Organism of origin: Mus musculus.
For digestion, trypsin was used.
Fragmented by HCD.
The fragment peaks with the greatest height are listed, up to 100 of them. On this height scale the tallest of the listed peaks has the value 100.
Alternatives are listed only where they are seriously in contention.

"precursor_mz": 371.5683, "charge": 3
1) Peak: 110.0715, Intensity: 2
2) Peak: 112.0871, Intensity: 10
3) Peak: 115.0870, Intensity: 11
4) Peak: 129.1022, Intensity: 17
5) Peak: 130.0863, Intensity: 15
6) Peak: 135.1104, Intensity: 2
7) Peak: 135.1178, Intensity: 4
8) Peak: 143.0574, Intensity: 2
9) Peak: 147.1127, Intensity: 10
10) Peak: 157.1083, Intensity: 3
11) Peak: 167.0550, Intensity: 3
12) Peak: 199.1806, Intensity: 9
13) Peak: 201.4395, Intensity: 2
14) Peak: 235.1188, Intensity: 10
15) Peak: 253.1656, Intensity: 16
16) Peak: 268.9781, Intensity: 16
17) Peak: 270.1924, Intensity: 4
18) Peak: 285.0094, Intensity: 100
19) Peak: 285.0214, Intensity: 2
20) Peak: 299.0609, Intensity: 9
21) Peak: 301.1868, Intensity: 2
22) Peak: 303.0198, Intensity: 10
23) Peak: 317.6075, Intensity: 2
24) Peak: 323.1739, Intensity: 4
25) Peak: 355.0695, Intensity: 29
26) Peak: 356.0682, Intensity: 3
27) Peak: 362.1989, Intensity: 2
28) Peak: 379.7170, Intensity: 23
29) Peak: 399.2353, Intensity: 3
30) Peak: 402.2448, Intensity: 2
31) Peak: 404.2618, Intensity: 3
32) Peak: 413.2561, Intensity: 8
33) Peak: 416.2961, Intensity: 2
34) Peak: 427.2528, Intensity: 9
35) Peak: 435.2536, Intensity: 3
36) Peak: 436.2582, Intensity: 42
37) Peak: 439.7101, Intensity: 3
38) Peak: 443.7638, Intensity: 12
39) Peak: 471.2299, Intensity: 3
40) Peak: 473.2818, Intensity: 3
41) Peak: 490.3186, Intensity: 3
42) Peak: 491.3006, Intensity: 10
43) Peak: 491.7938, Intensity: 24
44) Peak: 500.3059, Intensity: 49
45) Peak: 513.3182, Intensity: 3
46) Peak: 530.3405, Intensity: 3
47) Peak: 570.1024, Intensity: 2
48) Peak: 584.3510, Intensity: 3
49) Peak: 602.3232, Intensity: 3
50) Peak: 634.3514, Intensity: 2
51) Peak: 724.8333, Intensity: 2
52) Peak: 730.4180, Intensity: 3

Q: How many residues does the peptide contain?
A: 9 residues in total.

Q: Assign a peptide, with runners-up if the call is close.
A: LLREANRLK (confidence 0.99)

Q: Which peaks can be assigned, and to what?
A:
| m/z | ion |
|---|---|
| 500.3059 | y8²⁺ |
| 491.7938 | y8-NH3²⁺ |
| 129.1022 | y1-H2O |
| 130.0863 | y1-NH3 |
| 443.7638 | y7²⁺ |
| 147.1127 | y1 |
| 491.3006 | y8-H2O²⁺ |
| 112.0871 | imm(R-NH3) |
| 199.1806 | a2 |
| 427.2528 | b7²⁺ |
| 435.2536 | y7-NH3²⁺ |
| 471.2299 | internal-REAN |
| 730.4180 | y6 |
| 399.2353 | internal-LRE |
| 584.3510 | y5-NH3 |
| 530.3405 | y4 |
| 513.3182 | y4-NH3 |
| 416.2961 | y3 |

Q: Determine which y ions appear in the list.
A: y1, y3, y4, y6, y7 and y8.

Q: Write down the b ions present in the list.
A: b7.

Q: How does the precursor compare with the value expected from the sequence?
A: The deviation from the calculated m/z of 371.5681 is +0.4 ppm.

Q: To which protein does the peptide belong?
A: Hypoxia up-regulated protein 1 (Hyou1, Q9JKR6), residues 309 to 317.